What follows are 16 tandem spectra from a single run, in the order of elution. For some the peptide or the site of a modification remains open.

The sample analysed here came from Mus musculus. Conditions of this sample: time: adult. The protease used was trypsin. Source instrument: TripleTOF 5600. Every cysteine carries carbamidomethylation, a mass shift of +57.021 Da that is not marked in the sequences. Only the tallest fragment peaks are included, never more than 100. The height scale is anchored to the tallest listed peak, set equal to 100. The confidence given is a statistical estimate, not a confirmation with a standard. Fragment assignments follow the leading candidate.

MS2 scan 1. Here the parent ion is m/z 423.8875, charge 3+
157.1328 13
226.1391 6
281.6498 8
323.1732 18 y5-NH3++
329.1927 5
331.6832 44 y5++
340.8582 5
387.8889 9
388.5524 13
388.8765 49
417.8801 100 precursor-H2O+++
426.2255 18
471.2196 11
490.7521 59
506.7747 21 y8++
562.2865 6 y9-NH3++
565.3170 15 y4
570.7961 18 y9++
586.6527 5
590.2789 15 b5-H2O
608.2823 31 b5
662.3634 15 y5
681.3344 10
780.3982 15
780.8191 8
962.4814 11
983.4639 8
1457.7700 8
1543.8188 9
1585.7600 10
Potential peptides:
* EQGRHPQVYR [probable, 90%]

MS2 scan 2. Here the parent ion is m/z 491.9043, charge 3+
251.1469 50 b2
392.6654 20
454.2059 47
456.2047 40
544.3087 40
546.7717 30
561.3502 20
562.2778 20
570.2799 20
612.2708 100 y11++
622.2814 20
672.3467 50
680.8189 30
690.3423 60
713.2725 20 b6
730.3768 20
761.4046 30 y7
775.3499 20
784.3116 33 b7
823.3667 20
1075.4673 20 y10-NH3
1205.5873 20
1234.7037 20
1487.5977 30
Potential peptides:
* IHMGNCAENTAKK [probable, 90%]

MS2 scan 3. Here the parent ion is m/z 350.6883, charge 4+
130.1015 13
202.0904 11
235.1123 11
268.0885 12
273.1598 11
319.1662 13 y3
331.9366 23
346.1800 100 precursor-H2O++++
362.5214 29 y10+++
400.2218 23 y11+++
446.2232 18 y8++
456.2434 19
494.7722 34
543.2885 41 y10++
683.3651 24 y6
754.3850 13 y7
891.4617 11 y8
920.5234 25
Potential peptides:
* GGSLPPHAQVHGSR [probable, 90%]

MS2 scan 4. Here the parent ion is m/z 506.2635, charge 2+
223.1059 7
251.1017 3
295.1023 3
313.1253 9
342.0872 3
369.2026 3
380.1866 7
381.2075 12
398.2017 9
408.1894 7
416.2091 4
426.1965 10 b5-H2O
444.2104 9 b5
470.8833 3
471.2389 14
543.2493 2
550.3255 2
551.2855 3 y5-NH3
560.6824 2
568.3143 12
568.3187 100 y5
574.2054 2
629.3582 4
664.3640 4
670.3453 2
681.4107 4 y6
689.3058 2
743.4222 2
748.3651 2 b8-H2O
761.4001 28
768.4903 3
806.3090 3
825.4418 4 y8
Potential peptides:
* EGGSLPPQAR [probable, 90%]

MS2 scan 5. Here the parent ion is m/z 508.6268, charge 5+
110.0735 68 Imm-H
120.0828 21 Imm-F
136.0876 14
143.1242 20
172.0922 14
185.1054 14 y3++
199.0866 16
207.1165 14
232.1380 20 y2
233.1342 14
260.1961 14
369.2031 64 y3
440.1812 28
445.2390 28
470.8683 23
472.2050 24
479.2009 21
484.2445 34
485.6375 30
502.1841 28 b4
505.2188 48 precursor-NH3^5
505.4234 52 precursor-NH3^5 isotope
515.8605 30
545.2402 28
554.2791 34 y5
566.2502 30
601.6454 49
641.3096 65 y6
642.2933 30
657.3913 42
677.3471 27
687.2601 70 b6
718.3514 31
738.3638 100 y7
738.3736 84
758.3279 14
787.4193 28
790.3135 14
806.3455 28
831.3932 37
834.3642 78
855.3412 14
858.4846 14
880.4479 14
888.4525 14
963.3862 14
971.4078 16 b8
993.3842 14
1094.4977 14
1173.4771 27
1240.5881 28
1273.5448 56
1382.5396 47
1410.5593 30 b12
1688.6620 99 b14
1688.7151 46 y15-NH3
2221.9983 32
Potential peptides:
* DDRDANFHCAAHYDLPSGQHGR [probable, 90%]

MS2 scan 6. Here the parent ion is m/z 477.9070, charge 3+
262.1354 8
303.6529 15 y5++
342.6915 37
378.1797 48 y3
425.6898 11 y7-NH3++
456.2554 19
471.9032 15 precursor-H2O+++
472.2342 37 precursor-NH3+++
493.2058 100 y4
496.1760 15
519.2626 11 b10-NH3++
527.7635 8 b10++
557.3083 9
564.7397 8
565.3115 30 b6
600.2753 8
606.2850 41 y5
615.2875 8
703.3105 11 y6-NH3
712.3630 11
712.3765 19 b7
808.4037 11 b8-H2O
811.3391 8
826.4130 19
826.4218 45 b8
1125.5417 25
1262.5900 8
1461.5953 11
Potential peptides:
* IIHSGGFNLDACK [probable, 90%]

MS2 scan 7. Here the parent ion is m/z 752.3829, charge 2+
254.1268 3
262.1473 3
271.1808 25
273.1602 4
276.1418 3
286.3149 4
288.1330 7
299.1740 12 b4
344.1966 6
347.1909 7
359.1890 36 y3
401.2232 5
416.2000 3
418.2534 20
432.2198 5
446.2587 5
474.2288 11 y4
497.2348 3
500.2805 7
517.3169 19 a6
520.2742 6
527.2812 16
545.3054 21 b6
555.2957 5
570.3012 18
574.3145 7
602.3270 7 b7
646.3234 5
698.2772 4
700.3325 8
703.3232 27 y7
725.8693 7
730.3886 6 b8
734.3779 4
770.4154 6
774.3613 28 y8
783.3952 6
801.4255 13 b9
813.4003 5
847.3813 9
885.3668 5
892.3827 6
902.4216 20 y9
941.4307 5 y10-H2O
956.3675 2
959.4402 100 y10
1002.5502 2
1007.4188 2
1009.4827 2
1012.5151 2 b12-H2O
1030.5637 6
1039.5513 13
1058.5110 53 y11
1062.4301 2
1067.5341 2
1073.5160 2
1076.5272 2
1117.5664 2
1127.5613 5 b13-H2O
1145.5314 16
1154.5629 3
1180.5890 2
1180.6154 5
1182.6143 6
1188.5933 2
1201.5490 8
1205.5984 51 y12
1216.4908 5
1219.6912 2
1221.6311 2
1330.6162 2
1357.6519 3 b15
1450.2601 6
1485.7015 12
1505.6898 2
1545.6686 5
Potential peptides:
* GAGLFVGQAGTADPDK [probable, 90%]

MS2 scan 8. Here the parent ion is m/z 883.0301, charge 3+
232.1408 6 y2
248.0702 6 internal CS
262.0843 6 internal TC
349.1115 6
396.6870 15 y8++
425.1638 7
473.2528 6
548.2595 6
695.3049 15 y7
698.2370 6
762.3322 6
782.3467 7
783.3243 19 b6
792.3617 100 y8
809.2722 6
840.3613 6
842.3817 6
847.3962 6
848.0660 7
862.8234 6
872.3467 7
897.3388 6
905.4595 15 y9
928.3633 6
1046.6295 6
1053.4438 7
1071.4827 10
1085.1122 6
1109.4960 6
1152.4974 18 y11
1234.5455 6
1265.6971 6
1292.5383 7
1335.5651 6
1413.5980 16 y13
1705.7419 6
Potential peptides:
* AQCIYM(+15.99)GGSSYTCSCLPGFSGDGR [probable, 90%]

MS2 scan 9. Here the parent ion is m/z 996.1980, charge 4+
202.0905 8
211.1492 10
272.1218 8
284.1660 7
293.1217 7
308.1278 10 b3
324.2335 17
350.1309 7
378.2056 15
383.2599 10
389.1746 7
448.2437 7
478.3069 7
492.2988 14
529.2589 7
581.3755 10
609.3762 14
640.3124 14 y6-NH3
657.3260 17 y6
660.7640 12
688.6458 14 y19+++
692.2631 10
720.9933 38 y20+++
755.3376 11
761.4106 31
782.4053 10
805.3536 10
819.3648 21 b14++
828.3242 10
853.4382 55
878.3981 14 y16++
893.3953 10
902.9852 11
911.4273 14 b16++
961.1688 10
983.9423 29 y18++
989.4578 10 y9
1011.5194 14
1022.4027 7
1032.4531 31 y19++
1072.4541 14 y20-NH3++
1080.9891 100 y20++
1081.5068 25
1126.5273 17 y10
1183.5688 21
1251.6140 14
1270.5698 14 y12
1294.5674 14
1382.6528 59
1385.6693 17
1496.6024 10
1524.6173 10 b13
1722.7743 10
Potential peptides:
* SGYEFADDQHTCILIAPPPNPCLDGSHTCAPEGQAR [probable, 90%]

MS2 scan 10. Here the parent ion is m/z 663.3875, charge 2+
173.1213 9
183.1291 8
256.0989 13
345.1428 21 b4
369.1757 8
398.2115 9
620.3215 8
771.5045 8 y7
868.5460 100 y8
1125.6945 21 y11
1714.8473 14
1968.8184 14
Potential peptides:
* AEGSLPAVVIEIK [probable, 90%]

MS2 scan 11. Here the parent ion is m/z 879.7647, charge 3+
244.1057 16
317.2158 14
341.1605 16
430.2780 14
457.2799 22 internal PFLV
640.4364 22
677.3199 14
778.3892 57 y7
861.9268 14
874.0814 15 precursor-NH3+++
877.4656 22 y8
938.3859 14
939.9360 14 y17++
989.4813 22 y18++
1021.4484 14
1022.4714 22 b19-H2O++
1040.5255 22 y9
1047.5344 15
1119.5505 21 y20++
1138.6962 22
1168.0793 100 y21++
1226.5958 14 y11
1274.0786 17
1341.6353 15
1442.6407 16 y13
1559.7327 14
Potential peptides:
* TSNPFLVAIHDSEADYVTTDNLSK [probable, 90%]

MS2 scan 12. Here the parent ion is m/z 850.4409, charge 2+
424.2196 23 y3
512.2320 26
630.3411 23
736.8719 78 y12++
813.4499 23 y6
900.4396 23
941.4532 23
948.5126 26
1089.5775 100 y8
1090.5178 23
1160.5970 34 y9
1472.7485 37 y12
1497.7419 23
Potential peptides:
* GGLPSQAFEYILYNK [probable, 90%]

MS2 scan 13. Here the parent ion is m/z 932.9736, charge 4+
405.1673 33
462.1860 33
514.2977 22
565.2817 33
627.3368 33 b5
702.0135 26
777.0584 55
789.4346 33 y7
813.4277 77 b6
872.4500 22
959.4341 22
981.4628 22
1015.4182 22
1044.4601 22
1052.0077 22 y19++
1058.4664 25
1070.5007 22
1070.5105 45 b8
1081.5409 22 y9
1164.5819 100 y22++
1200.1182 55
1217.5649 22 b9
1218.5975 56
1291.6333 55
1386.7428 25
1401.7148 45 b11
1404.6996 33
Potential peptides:
* RVEEIWQEFLAPGAPSAINLDSHSYEITSQNVK [probable, 90%]

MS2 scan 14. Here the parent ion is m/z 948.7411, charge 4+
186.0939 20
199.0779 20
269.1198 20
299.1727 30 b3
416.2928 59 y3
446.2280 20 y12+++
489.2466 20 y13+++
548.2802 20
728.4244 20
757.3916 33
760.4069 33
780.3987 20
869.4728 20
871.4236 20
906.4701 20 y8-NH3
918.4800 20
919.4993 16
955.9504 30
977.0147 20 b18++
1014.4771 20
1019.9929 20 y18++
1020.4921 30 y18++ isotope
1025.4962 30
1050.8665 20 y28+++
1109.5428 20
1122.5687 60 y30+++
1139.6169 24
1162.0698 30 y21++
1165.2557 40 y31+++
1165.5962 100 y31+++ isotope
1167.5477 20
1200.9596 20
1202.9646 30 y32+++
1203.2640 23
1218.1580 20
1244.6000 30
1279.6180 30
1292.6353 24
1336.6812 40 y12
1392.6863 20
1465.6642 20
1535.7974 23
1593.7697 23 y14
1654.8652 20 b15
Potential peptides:
* GQIQSQSQRPVFLNAVQAVFQEGPCVYAASDLRK [probable, 90%]

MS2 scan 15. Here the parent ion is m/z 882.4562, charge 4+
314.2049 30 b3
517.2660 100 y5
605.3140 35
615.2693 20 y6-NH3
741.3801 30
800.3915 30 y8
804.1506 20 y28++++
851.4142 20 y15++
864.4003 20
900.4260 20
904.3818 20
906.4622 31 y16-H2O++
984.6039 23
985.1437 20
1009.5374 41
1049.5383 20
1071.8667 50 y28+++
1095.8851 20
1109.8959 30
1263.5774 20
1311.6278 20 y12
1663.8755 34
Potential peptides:
* TVIPSLDVFQLRPACQQVYNLFHPADPSASR [possible, 60%]
* none of these [possible, 40%]

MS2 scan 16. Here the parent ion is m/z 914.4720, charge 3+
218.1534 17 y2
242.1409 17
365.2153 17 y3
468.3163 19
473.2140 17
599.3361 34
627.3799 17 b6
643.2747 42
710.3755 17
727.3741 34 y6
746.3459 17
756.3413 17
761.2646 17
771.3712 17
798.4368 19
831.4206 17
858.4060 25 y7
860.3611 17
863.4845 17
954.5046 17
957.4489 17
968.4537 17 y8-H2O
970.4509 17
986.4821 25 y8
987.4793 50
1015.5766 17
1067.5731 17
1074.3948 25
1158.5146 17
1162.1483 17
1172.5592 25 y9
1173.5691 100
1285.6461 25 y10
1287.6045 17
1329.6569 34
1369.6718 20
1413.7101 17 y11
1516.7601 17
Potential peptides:
* IVTIAEPFNTELQLWQMQSFFAK [probable, 90%]